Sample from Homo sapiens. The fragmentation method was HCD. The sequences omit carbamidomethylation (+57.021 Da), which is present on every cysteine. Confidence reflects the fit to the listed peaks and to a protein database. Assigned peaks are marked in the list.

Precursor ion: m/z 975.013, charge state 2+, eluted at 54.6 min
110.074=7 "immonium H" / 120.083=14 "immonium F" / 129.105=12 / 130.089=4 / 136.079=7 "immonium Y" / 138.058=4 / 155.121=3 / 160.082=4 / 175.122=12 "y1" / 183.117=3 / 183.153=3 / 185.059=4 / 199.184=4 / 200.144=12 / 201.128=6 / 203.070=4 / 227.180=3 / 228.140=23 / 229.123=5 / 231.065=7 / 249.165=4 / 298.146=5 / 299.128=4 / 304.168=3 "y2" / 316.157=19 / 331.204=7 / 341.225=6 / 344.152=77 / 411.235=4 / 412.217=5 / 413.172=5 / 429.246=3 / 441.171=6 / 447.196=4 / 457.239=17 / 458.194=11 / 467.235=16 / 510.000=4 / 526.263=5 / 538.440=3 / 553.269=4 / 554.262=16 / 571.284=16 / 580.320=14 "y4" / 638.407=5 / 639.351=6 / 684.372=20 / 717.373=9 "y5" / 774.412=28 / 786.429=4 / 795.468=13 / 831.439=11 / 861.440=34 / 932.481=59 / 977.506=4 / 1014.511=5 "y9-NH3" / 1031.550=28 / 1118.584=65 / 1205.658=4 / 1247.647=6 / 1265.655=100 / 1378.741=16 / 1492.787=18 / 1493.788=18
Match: KDVLNIFSVASGHLYER selected as M+1
Reliability: 45%
Competing matches: KDVLN[Deamidated]IFSVASGHLYER 45%
The extra dalton could be deamidation or an isotope peak.
Measured neutral mass: 1948.011 Da (M+1 peak)